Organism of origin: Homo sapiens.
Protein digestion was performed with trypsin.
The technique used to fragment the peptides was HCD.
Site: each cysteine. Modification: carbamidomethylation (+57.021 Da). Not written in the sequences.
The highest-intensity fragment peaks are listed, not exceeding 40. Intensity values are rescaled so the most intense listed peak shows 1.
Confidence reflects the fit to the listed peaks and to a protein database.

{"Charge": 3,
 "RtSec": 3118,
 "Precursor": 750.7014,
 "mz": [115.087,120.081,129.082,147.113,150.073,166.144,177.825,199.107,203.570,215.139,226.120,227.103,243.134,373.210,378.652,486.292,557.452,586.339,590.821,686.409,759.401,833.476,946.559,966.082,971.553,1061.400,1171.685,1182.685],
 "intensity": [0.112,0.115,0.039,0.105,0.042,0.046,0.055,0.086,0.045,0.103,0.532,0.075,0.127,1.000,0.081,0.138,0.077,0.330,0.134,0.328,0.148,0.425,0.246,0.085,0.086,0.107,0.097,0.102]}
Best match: IEEAM(+15.99)DGSETPQLFTVLPEK
Probability correct: 90%
Matched intensity: 76% | Taxon: Homo sapiens | Observed mass: 2249.082 Da
Peak labels:
- 147.11: y1
- 373.21: y3
- 486.29: y4
- 686.41: y6
- 833.48: y7
- 946.56: y8
- 586.34: y10++
- 243.13: b2
- 1061.40: b10-H2O
- 215.14: a2
- 199.11: TP internal
- 226.12: PQ internal
- 227.10: PE internal
- 120.08: Imm-F